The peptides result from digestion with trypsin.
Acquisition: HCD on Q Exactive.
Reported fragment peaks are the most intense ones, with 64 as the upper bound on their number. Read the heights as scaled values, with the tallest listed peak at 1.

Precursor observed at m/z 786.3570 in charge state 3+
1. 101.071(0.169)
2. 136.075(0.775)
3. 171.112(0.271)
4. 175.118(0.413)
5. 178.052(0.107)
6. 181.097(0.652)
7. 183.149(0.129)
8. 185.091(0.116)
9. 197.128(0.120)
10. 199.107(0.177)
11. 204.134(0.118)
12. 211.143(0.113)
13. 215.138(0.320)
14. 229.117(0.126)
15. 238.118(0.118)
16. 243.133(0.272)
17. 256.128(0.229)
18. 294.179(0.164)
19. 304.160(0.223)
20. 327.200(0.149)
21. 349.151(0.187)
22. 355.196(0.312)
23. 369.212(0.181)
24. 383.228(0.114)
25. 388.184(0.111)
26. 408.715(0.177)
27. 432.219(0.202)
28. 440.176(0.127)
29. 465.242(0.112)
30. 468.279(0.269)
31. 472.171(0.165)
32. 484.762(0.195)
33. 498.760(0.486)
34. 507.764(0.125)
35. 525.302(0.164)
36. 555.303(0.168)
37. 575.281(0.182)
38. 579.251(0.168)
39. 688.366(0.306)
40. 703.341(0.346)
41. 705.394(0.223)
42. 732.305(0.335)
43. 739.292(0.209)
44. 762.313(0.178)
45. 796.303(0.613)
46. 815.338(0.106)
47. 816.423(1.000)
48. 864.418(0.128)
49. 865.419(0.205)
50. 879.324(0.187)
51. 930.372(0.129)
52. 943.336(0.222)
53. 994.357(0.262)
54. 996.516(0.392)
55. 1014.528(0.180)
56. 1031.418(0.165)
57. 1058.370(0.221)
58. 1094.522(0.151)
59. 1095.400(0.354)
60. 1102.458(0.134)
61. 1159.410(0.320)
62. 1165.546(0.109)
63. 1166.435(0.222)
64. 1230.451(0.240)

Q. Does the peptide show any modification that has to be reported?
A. Yes. On the peptide: oxidation on M15, carbamidomethylation on C17 and oxidation on M18.

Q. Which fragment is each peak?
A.
y1 175.118
y2 304.160
y3 432.219
y4 579.251
y5 739.292
y6 796.303
y7 943.336
y7²⁺ 472.171
y8 1058.370
y9 1159.410
y10 1230.451
b2 211.143
b4 369.212
b5 468.279
b6 525.302
b7 688.366
b8 816.423
b10 1014.528
y6-CH4SO 732.305
y7-CH4SO²⁺ 440.176
y13-H2O²⁺ 762.313
b10-H2O 996.516
a2 183.149
int(AV) 171.112
int(PT-H2O) 181.097
int(PS) 185.091
int(TL-H2O) 197.128
int(PT) 199.107
int(TL) 215.138
int(PSA-H2O) 238.118
int(PSA) 256.128
int(GYQ) 349.151
int(PSAV) 355.196
int(PTLA) 383.228
int(PSAVGY) 575.281
imm. Q 101.071
imm. Y 136.075

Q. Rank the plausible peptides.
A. IPSAVGYQPTLATDM(+15.99)GC(+57.02)M(+15.99)QER
Match confidence: very strong
Also possible: -